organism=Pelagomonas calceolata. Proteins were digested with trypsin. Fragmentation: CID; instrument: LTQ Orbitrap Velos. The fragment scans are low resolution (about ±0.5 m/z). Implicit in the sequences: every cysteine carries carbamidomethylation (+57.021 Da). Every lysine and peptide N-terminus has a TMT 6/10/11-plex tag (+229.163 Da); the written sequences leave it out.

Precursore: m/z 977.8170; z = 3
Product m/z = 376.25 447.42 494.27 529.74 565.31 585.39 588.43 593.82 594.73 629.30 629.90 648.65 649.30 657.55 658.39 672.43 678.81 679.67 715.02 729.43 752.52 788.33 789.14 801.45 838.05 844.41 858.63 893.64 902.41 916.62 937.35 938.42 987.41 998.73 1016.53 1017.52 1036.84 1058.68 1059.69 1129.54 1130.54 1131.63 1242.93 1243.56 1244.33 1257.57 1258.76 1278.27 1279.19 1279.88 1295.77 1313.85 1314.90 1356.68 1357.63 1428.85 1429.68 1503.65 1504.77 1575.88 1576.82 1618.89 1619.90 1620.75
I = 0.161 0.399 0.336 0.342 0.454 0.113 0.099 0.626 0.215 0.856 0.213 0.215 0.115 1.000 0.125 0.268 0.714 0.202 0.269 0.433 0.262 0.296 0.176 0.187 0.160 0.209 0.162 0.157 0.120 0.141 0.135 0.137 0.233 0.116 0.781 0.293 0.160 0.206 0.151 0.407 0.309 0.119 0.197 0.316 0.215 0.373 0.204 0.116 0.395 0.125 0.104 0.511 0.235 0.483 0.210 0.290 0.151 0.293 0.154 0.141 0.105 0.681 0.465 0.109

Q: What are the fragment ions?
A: 376.25 = y1 | 447.42 = y2 | 494.27 = b9²⁺ | 529.74 = b10²⁺ | 565.31 = y10²⁺ or b11²⁺ | 593.82 = b12²⁺ | 629.30 = b13²⁺ | 657.55 = y12²⁺ | 672.43 = y5 | 678.81 = b14²⁺ | 715.02 = y13²⁺ | 729.43 = y6 | 752.52 = b15²⁺ | 788.33 = y14²⁺ | 801.45 = b7 | 838.05 = y15²⁺ | 844.41 = y7 | 858.63 = b17²⁺ | 902.41 = b18²⁺ or y17²⁺ | 937.35 = y18²⁺ | 987.41 = b9 | 1016.53 = y9 | 1017.52 = y9 iso1 | 1129.54 = b11 or y10 | 1243.56 = b26²⁺ | 1257.57 = b13 | 1258.76 = b13 iso1 | 1295.77 = y12-H2O | 1313.85 = y12 | 1314.90 = y12 iso1 | 1356.68 = b14 | 1357.63 = b14 iso1 | 1428.85 = y13 | 1429.68 = y13 iso1 | 1503.65 = b15 | 1504.77 = b15 iso1 | 1575.88 = y14 | 1576.82 = y14 iso1 | 1618.89 = b16 | 1619.90 = b16 iso1

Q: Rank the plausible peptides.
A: GVGDGADDAAAGAVFDPSLGDDGPGAAK (99%)

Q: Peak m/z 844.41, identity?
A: The peak at m/z 844.41 is y7: the last 7 residues (DGPGAAK), charge 1+.

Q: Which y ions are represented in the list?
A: y1, y2, y5, y6, y7, y9, y12, y13, y14, y15 and y18.